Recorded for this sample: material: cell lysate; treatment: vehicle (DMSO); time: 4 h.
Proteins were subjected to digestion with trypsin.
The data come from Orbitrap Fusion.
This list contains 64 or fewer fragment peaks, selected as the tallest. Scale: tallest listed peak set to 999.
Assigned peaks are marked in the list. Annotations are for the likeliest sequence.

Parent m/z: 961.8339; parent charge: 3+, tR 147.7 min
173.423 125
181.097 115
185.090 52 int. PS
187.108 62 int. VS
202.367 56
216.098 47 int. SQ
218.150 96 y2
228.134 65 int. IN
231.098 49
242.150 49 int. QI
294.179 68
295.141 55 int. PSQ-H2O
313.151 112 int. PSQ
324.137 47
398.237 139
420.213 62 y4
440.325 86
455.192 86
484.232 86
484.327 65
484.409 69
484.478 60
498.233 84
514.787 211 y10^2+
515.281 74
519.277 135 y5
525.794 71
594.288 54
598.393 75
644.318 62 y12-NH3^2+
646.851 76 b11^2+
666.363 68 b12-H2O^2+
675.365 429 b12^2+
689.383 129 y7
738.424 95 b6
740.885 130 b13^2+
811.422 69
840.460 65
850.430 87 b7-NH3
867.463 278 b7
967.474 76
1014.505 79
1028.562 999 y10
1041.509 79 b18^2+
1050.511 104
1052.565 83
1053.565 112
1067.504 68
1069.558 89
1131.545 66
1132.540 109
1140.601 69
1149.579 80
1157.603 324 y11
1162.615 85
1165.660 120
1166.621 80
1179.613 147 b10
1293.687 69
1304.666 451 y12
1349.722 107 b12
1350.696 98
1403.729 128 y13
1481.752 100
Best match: FIHINIEPSQIGMVFEPELGIVSDAK [0.99]
Calculated mass: 2882.4888 Da
Error: -3.1 ppm
Backbone bonds with an ion: 14 of 25
Species: Enterocloster citroniae
Precursor neutral mass: 2882.480 Da